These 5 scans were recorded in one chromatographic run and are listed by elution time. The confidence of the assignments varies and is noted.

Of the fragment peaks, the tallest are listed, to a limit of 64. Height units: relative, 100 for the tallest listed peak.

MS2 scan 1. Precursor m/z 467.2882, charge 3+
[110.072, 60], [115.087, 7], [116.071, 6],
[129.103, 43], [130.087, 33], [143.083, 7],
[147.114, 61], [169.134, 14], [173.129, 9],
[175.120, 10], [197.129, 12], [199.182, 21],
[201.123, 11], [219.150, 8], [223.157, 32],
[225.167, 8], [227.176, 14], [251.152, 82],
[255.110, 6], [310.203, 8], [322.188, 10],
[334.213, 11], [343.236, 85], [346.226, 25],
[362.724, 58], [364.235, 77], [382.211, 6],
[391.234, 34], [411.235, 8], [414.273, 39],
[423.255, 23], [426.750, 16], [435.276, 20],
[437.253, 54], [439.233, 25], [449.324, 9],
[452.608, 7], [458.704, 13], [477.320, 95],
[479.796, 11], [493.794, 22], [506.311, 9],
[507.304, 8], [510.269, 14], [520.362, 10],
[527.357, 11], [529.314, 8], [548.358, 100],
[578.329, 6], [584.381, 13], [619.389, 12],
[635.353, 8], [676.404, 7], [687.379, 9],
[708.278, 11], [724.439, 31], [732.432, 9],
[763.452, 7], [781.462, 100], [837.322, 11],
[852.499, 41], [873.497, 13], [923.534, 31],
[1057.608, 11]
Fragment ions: y1 +K (147.114); y3 +PV (343.236); y4 +A (414.273); y5 +L (527.357); y6 +G (584.381); y7++ +T(-18.01) (334.213); y8 +G (724.439); y8++ (362.724); y9 +G (781.462); y9++ (391.234); y10 +A (852.499); y10++ (426.750); y11 +A (923.534); b2 +HL (251.152); b3 +I (364.235); b4 +I (477.320); b5 +A (548.358); b6 +A (619.389); b6++ (310.203); b10 (873.497); b10++ (437.253); b11++ +L (493.794); b12++ +A (529.314); y1-H2O (129.103); y1-NH3 (130.087); y9-H2O (763.452); b3-H2O (346.226); a2 (223.157); a4 (449.324); a5 (520.362); internal AA-CO (115.087); internal AA (143.083); internal PV-CO (169.134); internal PV (197.129); internal LI-CO (199.182); internal LI (227.176); internal GGT(-18.01)G (255.110); immonium H (110.072)
Peptide matches:
1. HLIIAAGGT(-18.01)GLAPVK (very likely, 90%)
From protein: Cytochrome-c3 hydrogenase, gamma subunit (DEACI_4026, A0A8S0VYM7) | Taxon: Acididesulfobacillus acetoxydans

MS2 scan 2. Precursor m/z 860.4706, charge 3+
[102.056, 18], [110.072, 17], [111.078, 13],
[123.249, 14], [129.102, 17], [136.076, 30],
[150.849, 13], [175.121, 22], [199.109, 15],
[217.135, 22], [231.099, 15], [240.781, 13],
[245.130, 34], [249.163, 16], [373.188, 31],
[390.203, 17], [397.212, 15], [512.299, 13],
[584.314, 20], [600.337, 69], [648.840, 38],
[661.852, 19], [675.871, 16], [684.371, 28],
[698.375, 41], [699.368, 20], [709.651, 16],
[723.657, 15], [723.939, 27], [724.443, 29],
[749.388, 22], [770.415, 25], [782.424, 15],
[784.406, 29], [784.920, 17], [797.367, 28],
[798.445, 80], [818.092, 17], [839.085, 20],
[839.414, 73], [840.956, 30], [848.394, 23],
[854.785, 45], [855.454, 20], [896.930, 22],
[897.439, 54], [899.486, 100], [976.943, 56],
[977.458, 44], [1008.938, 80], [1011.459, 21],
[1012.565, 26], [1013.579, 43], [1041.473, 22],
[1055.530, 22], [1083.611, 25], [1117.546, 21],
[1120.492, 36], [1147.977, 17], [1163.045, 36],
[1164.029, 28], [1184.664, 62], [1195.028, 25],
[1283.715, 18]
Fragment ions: y4 (390.203); y6 +PL (600.337); y8 +PT (798.445); y9 +T (899.486); y10 +I (1012.565); y11 +A (1083.611); y12 +T (1184.664); y13 +V (1283.715); b4 (512.299); b10++ (584.314); b11++ +E (648.840); b12++ +V (698.375); b14++ +TA (784.406); b15++ +I (840.956); y1-H2O (129.102); b7-H2O++ (373.188); prec-NH3+++ (854.785); internal TPTP (397.212); immonium E (102.056); immonium Y (136.076)
Peptide matches:
1. LQNRPD(-18.01)GKYIEVTAITPTPLGEGK (long shot, 25%)
2. LQNRPDGKYIE(-18.01)VTAITPTPLGEGK (long shot, 10%)
3. another sequence or form (likely, 65%)

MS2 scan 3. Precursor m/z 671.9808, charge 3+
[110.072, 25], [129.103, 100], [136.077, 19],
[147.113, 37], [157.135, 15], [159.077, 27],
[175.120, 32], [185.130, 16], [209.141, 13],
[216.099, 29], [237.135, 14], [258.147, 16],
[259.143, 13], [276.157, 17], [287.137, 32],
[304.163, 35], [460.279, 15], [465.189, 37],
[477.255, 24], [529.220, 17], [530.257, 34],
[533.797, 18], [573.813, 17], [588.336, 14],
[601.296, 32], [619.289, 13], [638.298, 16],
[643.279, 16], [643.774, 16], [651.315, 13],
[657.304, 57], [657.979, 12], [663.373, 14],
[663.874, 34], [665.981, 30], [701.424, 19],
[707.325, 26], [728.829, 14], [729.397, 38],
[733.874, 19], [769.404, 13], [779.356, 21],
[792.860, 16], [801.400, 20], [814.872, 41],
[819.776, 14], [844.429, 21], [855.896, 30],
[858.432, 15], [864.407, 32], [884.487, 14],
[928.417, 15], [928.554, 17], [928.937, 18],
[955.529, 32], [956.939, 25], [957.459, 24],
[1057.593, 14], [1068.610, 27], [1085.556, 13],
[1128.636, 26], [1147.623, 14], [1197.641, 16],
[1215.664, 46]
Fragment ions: y1 +R (175.120); y2 +E (304.163); y4 +PE (530.257); y5 +A (601.296); y6 +K (729.397); y7 +D (844.429); y9 +QI (1085.556); y12++ +AFD(+37.95) (728.829); y13++ +T (779.356); y14++ +A (814.872); y15++ +V (864.407); y17++ +GA (928.417); y17+++ (619.289); y18++ +G (956.939); y18+++ (638.298); b2 +TG (159.077); b3 +G (216.099); b4 +A (287.137); b14++ (707.325); b17++ +APE (855.896); a4 (259.143); prec-H2O+++ (665.981)
Peptide matches:
1. TGGAVATAFDQIDKAPEER with a calcium ion in place of two protons (+37.947 Da); the site is not settled (very likely, 90%)
From protein: Elongation factor Tu (tuf, A0A8S0W6T7) | Taxon: Acididesulfobacillus acetoxydans

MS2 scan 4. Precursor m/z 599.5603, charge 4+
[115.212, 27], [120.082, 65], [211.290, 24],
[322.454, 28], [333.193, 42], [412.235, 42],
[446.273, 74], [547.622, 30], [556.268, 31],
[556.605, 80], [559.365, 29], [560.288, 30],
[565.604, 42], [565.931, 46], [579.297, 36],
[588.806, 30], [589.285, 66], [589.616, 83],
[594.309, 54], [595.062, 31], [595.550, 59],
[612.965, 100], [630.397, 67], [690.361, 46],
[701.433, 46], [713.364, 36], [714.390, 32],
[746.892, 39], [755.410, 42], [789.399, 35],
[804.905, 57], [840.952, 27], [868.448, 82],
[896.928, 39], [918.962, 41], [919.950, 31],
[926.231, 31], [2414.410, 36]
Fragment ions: y3 +SAR (333.193); y4 +L (446.273); y5 +L (559.365); y6 +A (630.397); y7 +A (701.433); y13++ (690.361); y14++ +L (746.892); y17++ +GAD (868.448); y18++ +T (918.962); b4 (412.235); y11-H2O++ (588.806); b15-H2O++ (755.410); prec-H2O++++ (595.062); immonium F (120.082)
Peptide matches:
1. RTPGFTGADLANLVNEAALLSAR + a calcium ion in place of two protons (+37.947 Da) (site open) (toss-up, 40%)
2. another sequence or form (toss-up, 60%)

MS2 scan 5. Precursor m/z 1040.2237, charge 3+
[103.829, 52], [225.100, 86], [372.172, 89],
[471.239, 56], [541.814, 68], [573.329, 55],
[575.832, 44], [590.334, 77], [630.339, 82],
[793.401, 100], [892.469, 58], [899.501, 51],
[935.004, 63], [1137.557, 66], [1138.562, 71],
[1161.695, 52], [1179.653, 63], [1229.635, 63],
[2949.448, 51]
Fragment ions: y8 (630.339); y9 +Y (793.401); y10 +V (892.469); y12 +NM (1137.557); y12 M+1 (1138.562)
Peptide matches:
1. RLPEIGGVFLQAESEVAAINMVYGAAGAGAR picked at isotope +1 (toss-up, 55%)
2. another sequence or form (toss-up, 45%)

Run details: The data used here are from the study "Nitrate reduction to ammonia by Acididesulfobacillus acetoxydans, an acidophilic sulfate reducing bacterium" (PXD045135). The biological source of the sample is Acididesulfobacillus acetoxydans. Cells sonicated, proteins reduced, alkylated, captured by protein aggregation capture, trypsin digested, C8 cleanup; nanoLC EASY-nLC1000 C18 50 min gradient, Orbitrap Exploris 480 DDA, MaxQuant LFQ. Recorded for this sample: strain: DSM 29876; material: cells; medium: anoxic basal medium with glycerol and yeast extract; time: mid-exponential phase; treatment: nitrate as electron acceptor (20 mM nitrate). Peptides were generated by digestion with trypsin. Fragmentation: HCD; instrument: Orbitrap Exploris 480.